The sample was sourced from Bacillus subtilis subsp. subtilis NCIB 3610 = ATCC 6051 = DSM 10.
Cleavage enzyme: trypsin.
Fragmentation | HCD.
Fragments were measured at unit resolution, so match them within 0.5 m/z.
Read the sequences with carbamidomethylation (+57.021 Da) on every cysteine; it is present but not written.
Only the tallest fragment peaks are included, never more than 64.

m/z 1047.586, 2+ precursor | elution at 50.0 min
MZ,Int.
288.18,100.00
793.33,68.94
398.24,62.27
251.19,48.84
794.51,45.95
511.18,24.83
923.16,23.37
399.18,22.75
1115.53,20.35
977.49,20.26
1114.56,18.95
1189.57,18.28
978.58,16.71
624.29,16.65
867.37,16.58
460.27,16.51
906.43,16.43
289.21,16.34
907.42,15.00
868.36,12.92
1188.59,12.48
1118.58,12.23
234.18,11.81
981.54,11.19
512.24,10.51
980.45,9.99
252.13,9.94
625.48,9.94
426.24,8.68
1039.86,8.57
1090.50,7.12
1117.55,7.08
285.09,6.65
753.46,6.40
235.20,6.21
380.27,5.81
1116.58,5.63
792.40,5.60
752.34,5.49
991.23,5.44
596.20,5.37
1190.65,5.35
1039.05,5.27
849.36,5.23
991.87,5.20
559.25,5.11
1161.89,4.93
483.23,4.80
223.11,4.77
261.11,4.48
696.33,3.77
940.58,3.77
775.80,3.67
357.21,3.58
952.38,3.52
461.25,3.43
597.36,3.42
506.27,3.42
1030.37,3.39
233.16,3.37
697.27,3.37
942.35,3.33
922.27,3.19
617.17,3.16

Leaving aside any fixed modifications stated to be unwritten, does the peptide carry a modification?
No.

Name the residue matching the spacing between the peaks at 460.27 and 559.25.
The spacing of 98.98 matches valine (V), whose residue mass is 99.07.

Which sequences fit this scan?
LHFLLQDLHALPHVGDIR [99%]

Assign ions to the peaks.
223.11 a2+, 233.16 b2-H2O+, 251.19 b2+, 288.18 y2+, 380.27 b3-H2O+, 398.24 b3+, 399.18 b3+ isotope, 460.27 y4+, 461.25 y4+ isotope, 483.23 a4+, 511.18 b4+, 512.24 b4+ isotope, 559.25 y5+, 624.29 b5+, 696.33 y6+, 752.34 b6+, 792.40 y14++, 793.33 y7+, 794.51 y7+ isotope, 849.36 b7-H2O+, 867.37 b7+, 906.43 y8+, 977.49 y9+, 980.45 b8+, 991.23 y17++, 1114.56 y10+, 1117.55 b9+, 1188.59 b10+

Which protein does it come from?
L-Lysine--8-amino-7-oxononanoate transaminase (bioK, P53555), residues 351 to 368.